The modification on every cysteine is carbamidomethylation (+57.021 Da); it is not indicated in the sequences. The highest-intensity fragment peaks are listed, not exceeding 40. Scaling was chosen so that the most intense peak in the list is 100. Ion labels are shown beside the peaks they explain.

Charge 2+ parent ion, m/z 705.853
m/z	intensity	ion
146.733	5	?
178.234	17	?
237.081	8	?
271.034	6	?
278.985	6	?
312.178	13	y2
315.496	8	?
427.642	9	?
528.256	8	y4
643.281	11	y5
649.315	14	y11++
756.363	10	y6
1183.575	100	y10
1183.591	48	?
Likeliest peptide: INPSDKLDSEHR
Estimated confidence: high
PTMs: none
Monoisotopic mass: 1409.6899 Da
Matched intensity: 60%
Bond coverage: 6 of 11
Taxon: Trichoplusia ni
Neutral mass: 1409.691 Da
Residues the ladder does not order: P3-K6, S9-E10, H11-R12

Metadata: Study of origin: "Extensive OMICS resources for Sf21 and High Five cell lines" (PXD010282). Species in the dataset: Spodoptera frugiperda and Trichoplusia ni. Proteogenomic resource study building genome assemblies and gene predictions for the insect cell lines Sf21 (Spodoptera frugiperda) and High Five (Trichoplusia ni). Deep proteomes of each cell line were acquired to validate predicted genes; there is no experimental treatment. Experimental condition: strain: High Five; material: cells; extract: tryptic peptides, high pH reversed-phase prefractionated; method: MaxQuant Andromeda peak list, HCD FTMS. Proteins were proteolysed with trypsin. Peaks come from MaxQuant's processed lists, in which most multiply charged fragments are given as 1+.